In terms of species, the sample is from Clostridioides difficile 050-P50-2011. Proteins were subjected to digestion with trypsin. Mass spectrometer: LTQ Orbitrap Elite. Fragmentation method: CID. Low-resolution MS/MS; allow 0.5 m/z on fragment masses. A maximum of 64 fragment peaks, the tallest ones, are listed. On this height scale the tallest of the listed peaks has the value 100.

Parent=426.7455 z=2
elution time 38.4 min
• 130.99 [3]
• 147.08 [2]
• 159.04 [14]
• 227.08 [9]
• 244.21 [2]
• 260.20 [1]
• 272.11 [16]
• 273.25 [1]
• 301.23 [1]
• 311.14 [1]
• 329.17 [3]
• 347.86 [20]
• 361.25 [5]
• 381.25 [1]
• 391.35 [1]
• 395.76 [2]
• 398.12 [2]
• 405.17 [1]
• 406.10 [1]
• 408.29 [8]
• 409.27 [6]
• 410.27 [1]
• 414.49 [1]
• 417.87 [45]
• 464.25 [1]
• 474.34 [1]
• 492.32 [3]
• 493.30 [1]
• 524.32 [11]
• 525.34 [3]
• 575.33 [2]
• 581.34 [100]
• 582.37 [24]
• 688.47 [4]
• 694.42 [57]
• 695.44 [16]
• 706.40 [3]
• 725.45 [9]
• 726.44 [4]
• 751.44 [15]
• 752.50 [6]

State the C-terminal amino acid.
Lysine [K].

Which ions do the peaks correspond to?
y1 +K 147.08 | y2 +L 260.20 | y3 +T 361.25 | y4 +Y 524.32 | y5 +G 581.34 | y6 +L 694.42 | y6++ 347.86 | y7 +G 751.44 | b2 +TG 159.04 | b3 +L 272.11 | b4 +G 329.17 | b5 +Y 492.32 | b7 +TL 706.40 | b7-H2O 688.47 | a2 130.99 | parent-H2O++ 417.87 | b5 13C 493.30 | y4 13C 525.34 | y5 13C 582.37 | y6 13C 695.44 | y7 13C 752.50

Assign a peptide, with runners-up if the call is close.
#1 TGLGYTLK: 0.99

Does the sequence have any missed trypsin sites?
No site was missed.